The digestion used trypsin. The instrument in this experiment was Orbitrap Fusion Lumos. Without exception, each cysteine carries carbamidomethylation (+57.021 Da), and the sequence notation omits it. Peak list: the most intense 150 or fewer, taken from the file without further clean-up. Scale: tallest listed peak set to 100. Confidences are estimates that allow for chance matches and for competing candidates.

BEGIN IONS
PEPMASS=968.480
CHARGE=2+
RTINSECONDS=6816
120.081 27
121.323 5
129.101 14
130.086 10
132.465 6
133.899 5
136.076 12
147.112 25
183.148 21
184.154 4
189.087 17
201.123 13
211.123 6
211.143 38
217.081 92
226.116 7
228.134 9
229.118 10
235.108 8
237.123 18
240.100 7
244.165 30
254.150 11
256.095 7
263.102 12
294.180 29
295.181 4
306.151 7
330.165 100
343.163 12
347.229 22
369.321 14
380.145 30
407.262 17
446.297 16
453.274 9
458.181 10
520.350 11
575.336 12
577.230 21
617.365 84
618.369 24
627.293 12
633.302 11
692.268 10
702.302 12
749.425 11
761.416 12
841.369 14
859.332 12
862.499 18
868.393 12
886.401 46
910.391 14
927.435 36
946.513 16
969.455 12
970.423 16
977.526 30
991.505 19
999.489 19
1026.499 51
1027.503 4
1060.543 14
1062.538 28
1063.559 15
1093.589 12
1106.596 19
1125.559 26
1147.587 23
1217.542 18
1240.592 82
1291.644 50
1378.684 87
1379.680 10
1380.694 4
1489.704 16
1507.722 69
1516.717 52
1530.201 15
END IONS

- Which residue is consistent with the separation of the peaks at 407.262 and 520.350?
  The observed gap, 113.088, agrees with the residue mass of leucine or isoleucine (L/I), 113.084.

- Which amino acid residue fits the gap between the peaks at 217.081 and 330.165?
  The spacing of 113.084 matches leucine or isoleucine (L/I), whose residue mass is 113.084.

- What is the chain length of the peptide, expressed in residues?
  17 amino acid residues.

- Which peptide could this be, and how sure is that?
  SELVESGEQDLNDIIFK
Certainty: high

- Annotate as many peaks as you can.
  147.11 y1, 294.18 y2, 407.26 y3, 520.35 y4, 749.43 y6, 862.50 y7, 977.53 y8, 1291.64 y11, 1378.68 y12, 1507.72 y13, 217.08 b2, 330.17 b3, 129.10 y1-H2O, 130.09 y1-NH3, 617.37 y5-H2O, 1489.70 y13-H2O, 627.29 b6-H2O, 189.09 a2, 201.12 int(VE-CO), 228.13 int(LN), 229.12 int(VE), 343.16 int(DLN), 120.08 immonium F, 295.18 y2 13C, 618.37 y5-H2O 13C, 1379.68 y12 13C, 1380.69 y12 13C2

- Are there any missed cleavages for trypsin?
  Count: 0.

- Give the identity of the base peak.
  That peak, m/z 330.165, is b3: the first 3 residues (SEL), charge 1+.